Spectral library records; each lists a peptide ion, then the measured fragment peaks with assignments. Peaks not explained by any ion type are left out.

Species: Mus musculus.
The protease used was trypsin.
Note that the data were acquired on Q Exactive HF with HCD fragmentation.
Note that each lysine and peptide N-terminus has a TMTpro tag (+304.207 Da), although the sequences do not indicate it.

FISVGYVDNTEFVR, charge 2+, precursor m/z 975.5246
120.081	24	imm F
136.076	108	imm Y
158.093	33	y(1)-NH3
175.119	372	y(1)
216.098	31	internal-NT
257.162	60	y(2)-NH3
277.119	22	internal-EF
305.214	193	tag ion
404.231	32	y(3)-NH3
421.257	232	y(3)
424.290	213	a(1)
452.285	493	b(1)
537.376	23	a(2)
550.301	65	y(4)
565.370	193	b(2)
634.392	29	b(3)-H2O
652.403	178	b(3)
733.461	37	b(4)-H2O
748.365	180	y(6)-NH3
751.473	92	b(4)
765.392	999	y(6)
808.494	174	b(5)
863.393	26	y(7)-NH3
880.419	102	y(7)
943.561	34	a(6)
971.559	127	b(6)
979.487	67	y(8)
1070.628	30	b(7)
1185.655	93	b(8)
1199.573	191	y(10)
1298.639	66	y(11)
1385.674	245	y(12)
1498.759	146	y(13)
Confidence: high